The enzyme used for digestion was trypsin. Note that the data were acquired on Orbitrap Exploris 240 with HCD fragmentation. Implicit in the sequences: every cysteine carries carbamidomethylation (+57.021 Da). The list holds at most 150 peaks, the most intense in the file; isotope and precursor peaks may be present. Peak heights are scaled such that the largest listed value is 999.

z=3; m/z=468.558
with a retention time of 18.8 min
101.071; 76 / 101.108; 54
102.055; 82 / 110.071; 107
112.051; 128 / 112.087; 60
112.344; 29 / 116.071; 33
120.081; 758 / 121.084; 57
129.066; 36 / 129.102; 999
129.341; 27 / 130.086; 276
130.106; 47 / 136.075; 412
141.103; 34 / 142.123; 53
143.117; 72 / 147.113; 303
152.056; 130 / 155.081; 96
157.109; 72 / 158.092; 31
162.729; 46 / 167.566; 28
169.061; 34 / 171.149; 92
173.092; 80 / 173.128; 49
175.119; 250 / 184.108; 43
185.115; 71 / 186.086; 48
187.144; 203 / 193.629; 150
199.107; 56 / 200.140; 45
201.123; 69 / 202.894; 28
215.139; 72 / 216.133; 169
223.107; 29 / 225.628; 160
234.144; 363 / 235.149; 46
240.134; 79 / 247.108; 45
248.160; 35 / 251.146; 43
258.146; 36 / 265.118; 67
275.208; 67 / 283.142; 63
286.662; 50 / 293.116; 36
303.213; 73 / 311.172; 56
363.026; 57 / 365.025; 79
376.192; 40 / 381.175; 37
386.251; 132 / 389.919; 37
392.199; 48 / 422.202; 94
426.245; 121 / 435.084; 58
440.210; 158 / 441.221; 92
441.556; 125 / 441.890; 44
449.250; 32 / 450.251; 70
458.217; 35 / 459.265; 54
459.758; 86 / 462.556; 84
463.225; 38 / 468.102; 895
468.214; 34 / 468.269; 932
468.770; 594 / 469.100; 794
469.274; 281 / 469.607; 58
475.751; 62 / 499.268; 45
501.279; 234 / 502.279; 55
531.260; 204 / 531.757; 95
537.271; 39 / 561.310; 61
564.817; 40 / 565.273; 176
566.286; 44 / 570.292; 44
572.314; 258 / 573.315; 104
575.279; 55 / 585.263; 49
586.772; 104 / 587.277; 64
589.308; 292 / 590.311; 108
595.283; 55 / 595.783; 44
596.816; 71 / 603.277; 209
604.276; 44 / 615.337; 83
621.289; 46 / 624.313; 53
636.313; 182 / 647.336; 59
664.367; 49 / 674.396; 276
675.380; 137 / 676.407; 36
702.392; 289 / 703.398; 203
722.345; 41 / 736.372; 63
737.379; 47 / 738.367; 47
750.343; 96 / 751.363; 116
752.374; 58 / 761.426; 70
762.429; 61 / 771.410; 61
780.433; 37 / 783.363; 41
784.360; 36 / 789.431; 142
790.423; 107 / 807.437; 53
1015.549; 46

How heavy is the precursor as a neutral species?
M = (m/z − 1.00728) × 3 = 1402.652 Da.

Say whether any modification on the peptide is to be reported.
Yes. Mods: oxidation on M9.

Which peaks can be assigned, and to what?
101.108 (imm K) | 102.055 (a1) | 112.087 (imm R-NH3) | 120.081 (imm F) | 121.084 (imm F isotope) | 136.075 (imm Y) | 157.109 (y1-H2O) | 158.092 (y1-NH3) | 173.092 (a2) | 175.119 (y1) | 193.629 (y3-CH4SO(2+)) | 225.628 (y3(2+)) | 283.142 (y4(2+)) | 303.213 (y2) | 311.172 (b3-H2O) | 386.251 (y3-CH4SO) | 392.199 (y6(2+)) | 440.210 (b4-H2O) | 450.251 (y3) | 462.556 (parent-H2O(3+)) | 501.279 (y4-CH4SO) | 502.279 (y4-CH4SO isotope) | 565.273 (y4) | 572.314 (y5-CH4SO) | 573.315 (y5-CH4SO isotope) | 603.277 (b5-H2O) | 604.276 (b5-H2O isotope) | 621.289 (b5) | 636.313 (y5) | 750.343 (b6-H2O)

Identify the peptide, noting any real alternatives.
EAKEYFADM(ox)KR
ID confidence: firm